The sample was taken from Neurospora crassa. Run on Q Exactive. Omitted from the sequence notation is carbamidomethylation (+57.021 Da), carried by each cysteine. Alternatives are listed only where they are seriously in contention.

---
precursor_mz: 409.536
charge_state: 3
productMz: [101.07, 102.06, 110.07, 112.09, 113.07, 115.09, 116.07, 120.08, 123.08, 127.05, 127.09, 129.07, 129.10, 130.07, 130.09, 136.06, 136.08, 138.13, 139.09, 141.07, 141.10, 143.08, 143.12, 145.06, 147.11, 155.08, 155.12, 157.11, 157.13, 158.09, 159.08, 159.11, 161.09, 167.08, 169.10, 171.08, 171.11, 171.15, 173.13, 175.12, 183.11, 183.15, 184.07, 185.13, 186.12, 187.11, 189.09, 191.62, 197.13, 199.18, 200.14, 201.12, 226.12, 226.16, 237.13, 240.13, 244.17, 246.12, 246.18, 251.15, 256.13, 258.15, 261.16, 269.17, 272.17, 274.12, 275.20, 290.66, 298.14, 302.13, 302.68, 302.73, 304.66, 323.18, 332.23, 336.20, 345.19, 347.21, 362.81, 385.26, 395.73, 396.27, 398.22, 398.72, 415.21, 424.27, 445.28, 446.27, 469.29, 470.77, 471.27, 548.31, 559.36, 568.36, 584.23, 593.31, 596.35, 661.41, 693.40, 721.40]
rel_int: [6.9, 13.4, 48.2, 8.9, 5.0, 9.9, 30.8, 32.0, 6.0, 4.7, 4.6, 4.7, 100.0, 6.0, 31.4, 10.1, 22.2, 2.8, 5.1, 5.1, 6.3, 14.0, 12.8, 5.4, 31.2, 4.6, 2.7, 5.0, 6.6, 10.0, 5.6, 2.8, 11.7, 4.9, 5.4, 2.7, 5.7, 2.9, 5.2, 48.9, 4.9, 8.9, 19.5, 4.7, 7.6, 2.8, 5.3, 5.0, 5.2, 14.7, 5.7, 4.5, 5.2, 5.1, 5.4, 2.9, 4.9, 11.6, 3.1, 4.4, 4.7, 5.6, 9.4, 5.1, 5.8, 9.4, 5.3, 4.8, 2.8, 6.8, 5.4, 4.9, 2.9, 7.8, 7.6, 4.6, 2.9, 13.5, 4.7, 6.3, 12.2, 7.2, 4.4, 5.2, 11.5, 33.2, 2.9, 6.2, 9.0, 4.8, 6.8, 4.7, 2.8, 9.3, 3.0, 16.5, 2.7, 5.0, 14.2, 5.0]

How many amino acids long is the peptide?
A total of 11 residues.

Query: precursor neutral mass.
Result 1225.586 Da; calc: (m/z − 1.00728) × 3.

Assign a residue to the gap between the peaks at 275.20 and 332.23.
The difference is 57.03, which corresponds to glycine (G), residue mass 57.02.

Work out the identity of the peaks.
mz,ion
147.11,y1 +K
275.20,y2 +K
332.23,y3 +G
469.29,y4 +H
568.36,y5 +V
189.09,b2 +ST
129.10,y1-H2O
130.09,y1-NH3
470.77,y9-H3PO4²⁺
171.08,b2-H2O
161.09,a2
323.18,internal HGK
336.20,internal VVH
110.07,imm H
120.08,imm F

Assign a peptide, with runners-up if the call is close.
STGS[+79.9663]FVVHGKK (90%) / S[+79.9663]TGSFVVHGKK (5%)
The doubt is over which residue is modified.

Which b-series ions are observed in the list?
b2.

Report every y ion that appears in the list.
y1, y2, y3, y4 and y5.

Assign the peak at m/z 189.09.
m/z 189.09 is due to b2, that is, the first 2 residues (ST), charge 1+.